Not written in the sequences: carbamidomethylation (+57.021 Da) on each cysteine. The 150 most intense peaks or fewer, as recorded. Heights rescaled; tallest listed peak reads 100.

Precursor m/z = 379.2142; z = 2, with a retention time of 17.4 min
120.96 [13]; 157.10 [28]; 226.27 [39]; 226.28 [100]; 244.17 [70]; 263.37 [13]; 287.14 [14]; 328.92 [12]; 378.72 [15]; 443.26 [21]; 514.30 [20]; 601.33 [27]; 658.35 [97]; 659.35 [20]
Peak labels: 157.10 is b(2) | 244.17 is y(2) | 287.14 is int GSAA | 443.26 is y(4) | 514.30 is y(5) | 601.33 is y(6) | 658.35 is y(7) | 659.35 is y(7) isotope
Best candidate: VGSAAQPK (prob. 99%)
Elemental formula: C32H56N10O11; Calculated mass: 756.4130 Da; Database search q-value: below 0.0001; Protein: ATP synthase subunit alpha, chloroplastic (atpA, P26526); Residues: 367-374; Stretches of unproven order: A5-Q6, P7-K8

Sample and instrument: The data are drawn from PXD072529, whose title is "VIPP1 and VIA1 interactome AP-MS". Organisms in this study: Synechocystis sp. PCC 6803 and Chlamydomonas reinhardtii. Sample conditions: extract: co-immunoprecipitation eluate, in-gel trypsin digest. Enzyme used for proteolysis: trypsin. Fragmented using HCD.